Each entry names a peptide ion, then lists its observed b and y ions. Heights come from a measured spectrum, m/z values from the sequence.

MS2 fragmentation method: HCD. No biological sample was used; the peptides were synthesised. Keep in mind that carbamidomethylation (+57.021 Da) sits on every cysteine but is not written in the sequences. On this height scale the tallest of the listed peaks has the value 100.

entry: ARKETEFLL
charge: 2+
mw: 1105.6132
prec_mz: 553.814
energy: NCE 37
data:
  - [132.1019, 20, "y1"]
  - [228.1455, 9, "b2"]
  - [245.1860, 25, "y2"]
  - [293.6690, 5, "b5²⁺"]
  - [356.2405, 8, "b3"]
  - [358.1903, 17, "b6²⁺"]
  - [431.7245, 27, "b7²⁺"]
  - [485.2831, 16, "b4"]
  - [488.2665, 5, "b8²⁺"]
  - [586.3307, 12, "b5"]
  - [715.3734, 100, "b6"]
  - [862.4418, 89, "b7"]
  - [975.5258, 15, "b8"]

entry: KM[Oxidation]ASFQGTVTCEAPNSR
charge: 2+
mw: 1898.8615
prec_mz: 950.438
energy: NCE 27
data:
  - [276.1376, 30, "b2"]
  - [347.1747, 20, "b3"]
  - [434.2068, 20, "b4"]
  - [473.2467, 80, "y4"]
  - [544.2838, 70, "y5"]
  - [581.2752, 20, "b5"]
  - [673.3264, 20, "y6"]
  - [709.3338, 30, "b6"]
  - [833.3571, 30, "y7"]
  - [867.4029, 10, "b8"]
  - [886.3906, 20, "y16²⁺"]
  - [934.4047, 80, "y8"]
  - [966.4713, 20, "b9"]
  - [1033.4731, 20, "y9"]
  - [1134.5208, 20, "y10"]
  - [1191.5422, 100, "y11"]
  - [1319.6008, 50, "y12"]
  - [1356.5923, 20, "b12"]
  - [1427.6294, 20, "b13"]
  - [1466.6693, 30, "y13"]
  - [1553.7013, 20, "y14"]
  - [1624.7384, 50, "y15"]

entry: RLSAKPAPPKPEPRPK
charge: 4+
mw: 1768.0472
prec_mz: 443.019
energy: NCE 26
data:
  - [249.1634, 3, "y4²⁺"]
  - [278.6819, 7, "b5²⁺"]
  - [327.2083, 13, "b6²⁺"]
  - [349.2100, 7, "y9³⁺"]
  - [349.5538, 10, "b10³⁺"]
  - [357.2245, 3, "b3"]
  - [362.2110, 33, "y6²⁺"]
  - [362.7269, 43, "b7²⁺"]
  - [400.2667, 13, "y3"]
  - [405.2399, 80, "y11³⁺"]
  - [411.2532, 27, "b8²⁺"]
  - [424.9189, 7, "b12³⁺"]
  - [428.2616, 50, "b4"]
  - [459.7796, 13, "b9²⁺"]
  - [474.7849, 3, "y8²⁺"]
  - [497.3195, 23, "y4"]
  - [523.3113, 100, "y9²⁺"]
  - [523.8271, 67, "b10²⁺"]
  - [556.3566, 43, "b5"]
  - [558.8298, 13, "y10²⁺"]
  - [607.3562, 47, "y11²⁺"]
  - [723.4148, 17, "y6"]
  - [724.4464, 10, "b7"]

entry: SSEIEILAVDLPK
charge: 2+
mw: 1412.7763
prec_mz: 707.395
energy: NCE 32
data:
  - [147.1128, 7, "y1"]
  - [175.0713, 23, "b2"]
  - [244.1656, 96, "y2"]
  - [304.1139, 95, "b3"]
  - [357.2496, 31, "y3"]
  - [417.1980, 27, "b4"]
  - [472.2766, 32, "y4"]
  - [546.2406, 35, "b5"]
  - [571.3450, 33, "y5"]
  - [642.3821, 84, "y6"]
  - [659.3246, 15, "b6"]
  - [755.4662, 96, "y7"]
  - [772.4087, 5, "b7"]
  - [843.4458, 4, "b8"]
  - [868.5502, 69, "y8"]
  - [997.5928, 100, "y9"]
  - [1110.6769, 31, "y10"]
  - [1239.7195, 5, "y11"]

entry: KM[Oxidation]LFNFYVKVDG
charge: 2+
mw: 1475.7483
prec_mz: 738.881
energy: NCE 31
data:
  - [191.0663, 13, "y2"]
  - [276.1376, 18, "b2"]
  - [290.1347, 13, "y3"]
  - [389.2217, 8, "b3"]
  - [399.2044, 5, "b6²⁺"]
  - [418.2296, 84, "y4"]
  - [517.2980, 24, "y5"]
  - [536.2901, 8, "b4"]
  - [594.3177, 5, "b9²⁺"]
  - [643.8519, 32, "b10²⁺"]
  - [650.3331, 21, "b5"]
  - [680.3614, 13, "y6"]
  - [701.3654, 13, "b11²⁺"]
  - [797.4014, 58, "b6"]
  - [827.4298, 8, "y7"]
  - [941.4727, 8, "y8"]
  - [960.4648, 53, "b7"]
  - [1059.5332, 100, "b8"]
  - [1088.5411, 13, "y9"]
  - [1187.6282, 13, "b9"]
  - [1201.6252, 13, "y10"]
  - [1348.6606, 5, "y11"]

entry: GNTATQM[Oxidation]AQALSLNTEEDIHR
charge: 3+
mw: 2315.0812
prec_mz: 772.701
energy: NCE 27
data:
  - [172.0717, 25, "b2"]
  - [175.1190, 17, "y1"]
  - [273.1194, 37, "b3"]
  - [312.1779, 16, "y2"]
  - [344.1565, 15, "b4"]
  - [425.2619, 13, "y3"]
  - [445.2041, 10, "b5"]
  - [450.2145, 9, "y7²⁺"]
  - [507.2360, 12, "y8²⁺"]
  - [540.2889, 10, "y4"]
  - [563.7780, 13, "y9²⁺"]
  - [573.2627, 5, "b6"]
  - [607.2940, 23, "y10²⁺"]
  - [663.8361, 16, "y11²⁺"]
  - [669.3315, 21, "y5"]
  - [699.3546, 15, "y12²⁺"]
  - [720.2981, 5, "b7"]
  - [763.3839, 23, "y13²⁺"]
  - [798.3741, 24, "y6"]
  - [798.9025, 30, "y14²⁺"]
  - [872.4202, 49, "y15²⁺"]
  - [899.4218, 35, "y7"]
  - [936.4495, 34, "y16²⁺"]
  - [986.9733, 100, "y17²⁺"]
  - [990.4309, 8, "b10"]
  - [1013.4647, 67, "y8"]
  - [1022.4918, 34, "y18²⁺"]
  - [1073.0156, 11, "y19²⁺"]
  - [1126.5487, 22, "y9"]
  - [1213.5808, 47, "y10"]
  - [1326.6648, 14, "y11"]
  - [1397.7019, 12, "y12"]
  - [1525.7605, 4, "y13"]
  - [1596.7976, 3, "y14"]

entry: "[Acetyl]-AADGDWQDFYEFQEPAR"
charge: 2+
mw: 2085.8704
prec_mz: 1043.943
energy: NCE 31
data:
  - [175.1190, 33, "y1"]
  - [185.0921, 11, "b2"]
  - [300.1190, 19, "b3"]
  - [343.2088, 100, "y3"]
  - [357.1405, 10, "b4"]
  - [472.1674, 34, "b5"]
  - [472.2514, 41, "y4"]
  - [600.3100, 32, "y5"]
  - [658.2467, 29, "b6"]
  - [747.3784, 59, "y6"]
  - [786.3053, 4, "b7"]
  - [876.4210, 56, "y7"]
  - [901.3323, 8, "b8"]
  - [1039.4844, 60, "y8"]
  - [1048.4006, 5, "b9"]
  - [1186.5527, 39, "y9"]
  - [1301.5797, 54, "y10"]
  - [1429.6383, 32, "y11"]
  - [1615.7175, 6, "y12"]

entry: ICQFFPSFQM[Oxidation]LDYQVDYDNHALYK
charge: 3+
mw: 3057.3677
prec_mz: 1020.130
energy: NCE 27
data:
  - [147.1128, 3, "y1"]
  - [274.1220, 27, "b2"]
  - [310.1761, 7, "y2"]
  - [373.2032, 3, "y6²⁺"]
  - [402.1806, 27, "b3"]
  - [423.2602, 4, "y3"]
  - [494.2973, 4, "y4"]
  - [549.2490, 20, "b4"]
  - [619.2960, 3, "y10²⁺"]
  - [631.3562, 3, "y5"]
  - [696.3174, 16, "b5"]
  - [745.3992, 8, "y6"]
  - [764.8570, 1, "y12²⁺"]
  - [822.3704, 1, "y13²⁺"]
  - [860.4261, 4, "y7"]
  - [952.4302, 1, "y15²⁺"]
  - [1016.4595, 4, "y16²⁺"]
  - [1023.4894, 9, "y8"]
  - [1027.4706, 5, "b8"]
  - [1089.9937, 3, "y17²⁺"]
  - [1133.5096, 4, "y18²⁺"]
  - [1138.5164, 15, "y9"]
  - [1155.5292, 3, "b9"]
  - [1182.0361, 100, "y19²⁺"]
  - [1237.5848, 9, "y10"]
  - [1255.5703, 29, "y20²⁺"]
  - [1329.1045, 13, "y21²⁺"]
  - [1365.6433, 5, "y11"]
  - [1393.1338, 4, "y22²⁺"]
  - [1528.7067, 9, "y12"]
  - [1530.6755, 3, "b12"]
  - [1643.7336, 5, "y13"]
  - [1821.7975, 1, "b14"]

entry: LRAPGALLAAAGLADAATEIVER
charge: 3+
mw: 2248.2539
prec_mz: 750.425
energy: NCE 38
data:
  - [175.1190, 48, "y1"]
  - [270.1924, 2, "b2"]
  - [304.1616, 13, "y2"]
  - [340.2161, 21, "b7²⁺"]
  - [341.2296, 3, "b3"]
  - [396.7581, 63, "b8²⁺"]
  - [403.2299, 15, "y3"]
  - [432.2767, 70, "b9²⁺"]
  - [438.2823, 1, "b4"]
  - [467.7953, 38, "b10²⁺"]
  - [495.3038, 2, "b5"]
  - [503.3138, 10, "b11²⁺"]
  - [516.3140, 31, "y4"]
  - [531.8246, 14, "b12²⁺"]
  - [566.3409, 27, "b6"]
  - [588.3666, 6, "b13²⁺"]
  - [645.3566, 20, "y5"]
  - [679.4250, 100, "b7"]
  - [746.4043, 46, "y6"]
  - [792.5090, 42, "b8"]
  - [817.4414, 52, "y7"]
  - [863.5461, 34, "b9"]
  - [888.4785, 71, "y8"]
  - [934.5833, 24, "b10"]
  - [1003.5055, 73, "y9"]
  - [1062.6418, 80, "b12"]
  - [1074.5426, 76, "y10"]
  - [1175.7260, 5, "b13"]
  - [1187.6266, 12, "y11"]
  - [1244.6481, 38, "y12"]
  - [1315.6852, 11, "y13"]
  - [1361.7899, 2, "b15"]
  - [1386.7223, 7, "y14"]

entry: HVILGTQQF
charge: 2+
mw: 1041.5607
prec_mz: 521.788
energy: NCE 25
data:
  - [166.0863, 60, "y1"]
  - [237.1346, 21, "b2"]
  - [294.1448, 54, "y2"]
  - [311.1896, 18, "b6²⁺"]
  - [350.2187, 32, "b3"]
  - [375.2189, 24, "b7²⁺"]
  - [439.2481, 28, "b8²⁺"]
  - [463.3027, 45, "b4"]
  - [520.3242, 42, "b5"]
  - [523.2511, 2, "y4"]
  - [580.2725, 3, "y5"]
  - [621.3719, 64, "b6"]
  - [693.3566, 6, "y6"]
  - [749.4304, 100, "b7"]
  - [806.4407, 4, "y7"]
  - [877.4890, 45, "b8"]

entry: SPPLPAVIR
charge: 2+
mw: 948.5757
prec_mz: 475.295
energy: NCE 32
data:
  - [175.1190, 5, "y1"]
  - [185.0921, 26, "b2"]
  - [278.1843, 8, "y5²⁺"]
  - [282.1448, 13, "b3"]
  - [383.2527, 3, "y7²⁺"]
  - [395.2289, 5, "b4"]
  - [431.7791, 28, "y8²⁺"]
  - [458.3085, 2, "y4"]
  - [555.3613, 51, "y5"]
  - [668.4454, 8, "y6"]
  - [765.4981, 100, "y7"]

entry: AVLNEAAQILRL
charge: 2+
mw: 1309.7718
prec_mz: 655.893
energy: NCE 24
data:
  - [171.1128, 63, "b2"]
  - [284.1969, 36, "b3"]
  - [288.2030, 80, "y2"]
  - [398.2398, 18, "b4"]
  - [401.2871, 49, "y3"]
  - [514.2984, 11, "y9²⁺"]
  - [514.3712, 40, "y4"]
  - [527.2824, 35, "b5"]
  - [570.8404, 92, "y10²⁺"]
  - [590.3458, 70, "b11²⁺"]
  - [598.3195, 18, "b6"]
  - [620.3746, 5, "y11²⁺"]
  - [642.4297, 53, "y5"]
  - [669.3566, 12, "b7"]
  - [713.4669, 86, "y6"]
  - [784.5040, 100, "y7"]
  - [797.4152, 13, "b8"]
  - [910.4993, 20, "b9"]
  - [913.5466, 50, "y8"]
  - [1023.5833, 20, "b10"]
  - [1027.5895, 89, "y9"]
  - [1140.6736, 46, "y10"]

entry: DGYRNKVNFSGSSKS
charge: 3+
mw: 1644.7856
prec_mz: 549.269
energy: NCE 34
data:
  - [106.0499, 99, "y1"]
  - [173.0557, 10, "b2"]
  - [234.1448, 47, "y2"]
  - [321.1768, 17, "y3"]
  - [350.1690, 11, "y7²⁺"]
  - [367.6826, 16, "b6²⁺"]
  - [407.1905, 12, "y8²⁺"]
  - [408.2089, 99, "y4"]
  - [417.2169, 100, "b7²⁺"]
  - [465.2303, 59, "y5"]
  - [474.2383, 44, "b8²⁺"]
  - [492.2201, 19, "b4"]
  - [520.7722, 6, "y10²⁺"]
  - [547.7725, 26, "b9²⁺"]
  - [552.2624, 88, "y6"]
  - [577.7936, 7, "y11²⁺"]
  - [591.2885, 18, "b10²⁺"]
  - [606.2631, 29, "b5"]
  - [619.7993, 17, "b11²⁺"]
  - [663.3153, 31, "b12²⁺"]
  - [699.3308, 43, "y7"]
  - [706.8313, 38, "b13²⁺"]
  - [734.3580, 53, "b6"]
  - [737.3759, 7, "y13²⁺"]
  - [770.8788, 14, "b14²⁺"]
  - [813.3737, 59, "y8"]
  - [833.4265, 23, "b7"]
  - [947.4694, 11, "b8"]